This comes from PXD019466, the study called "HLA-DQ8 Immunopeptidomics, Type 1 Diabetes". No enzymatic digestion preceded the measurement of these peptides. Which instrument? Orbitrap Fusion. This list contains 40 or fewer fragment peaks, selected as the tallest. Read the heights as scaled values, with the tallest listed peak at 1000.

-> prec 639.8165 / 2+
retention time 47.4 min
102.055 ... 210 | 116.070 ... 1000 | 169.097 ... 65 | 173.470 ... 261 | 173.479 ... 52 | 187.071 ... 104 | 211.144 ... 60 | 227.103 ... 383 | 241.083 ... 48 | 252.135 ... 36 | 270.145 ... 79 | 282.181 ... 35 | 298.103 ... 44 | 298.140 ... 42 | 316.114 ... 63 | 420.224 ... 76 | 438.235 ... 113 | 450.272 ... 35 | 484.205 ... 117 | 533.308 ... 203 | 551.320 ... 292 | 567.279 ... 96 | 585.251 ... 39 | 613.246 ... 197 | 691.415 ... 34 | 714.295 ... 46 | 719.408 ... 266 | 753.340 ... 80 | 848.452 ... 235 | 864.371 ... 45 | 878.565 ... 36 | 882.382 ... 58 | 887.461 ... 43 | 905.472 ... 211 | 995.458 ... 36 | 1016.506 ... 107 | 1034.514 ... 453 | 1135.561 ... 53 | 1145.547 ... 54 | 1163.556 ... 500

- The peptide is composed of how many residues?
  It has 13 residues.

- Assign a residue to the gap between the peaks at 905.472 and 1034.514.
  The gap is 129.042, which matches glutamate (E), residue mass 129.043.

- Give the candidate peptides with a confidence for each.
  LPAPATPAEGEEP
Probability: 0.95
Other candidates: -

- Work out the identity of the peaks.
  116.070 (y_1) | 1163.556 (b_12) | 1034.514 (b_11) | 227.103 (y_2-H2O) | 551.320 (b_6) | 719.408 (b_8) | 848.452 (b_9) | 905.472 (b_10) | 102.055 (E immonium) | 533.308 (b_6-H2O) | 613.246 (y_6-H2O) | 484.205 (PAEGE internal) | 438.235 (PAPAT internal) | 1016.506 (b_11-H2O) | 187.071 (EG internal) | 567.279 (PATPAE internal) | 270.145 (PAT internal) | 169.097 (PA internal) | 316.114 (EGE internal) | 211.144 (b_2) | 882.382 (y_9-H2O) | 1145.547 (b_12-H2O) | 1135.561 (a_12) | 298.103 (EGE-H2O internal) | 887.461 (b_10-H2O) | 298.140 (PAE internal) | 252.135 (PAT-H2O internal) | 282.181 (b_3) | 450.272 (b_5) | 691.415 (a_8)

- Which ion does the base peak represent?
  The peak at m/z 116.070 is the ion y_1, which here means the last residue (P), charge 1+.

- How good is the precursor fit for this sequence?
  The expected m/z is 639.8142, making the error +3.5 ppm.

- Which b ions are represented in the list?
  b2, b3, b5, b6, b8, b9, b10, b11 and b12.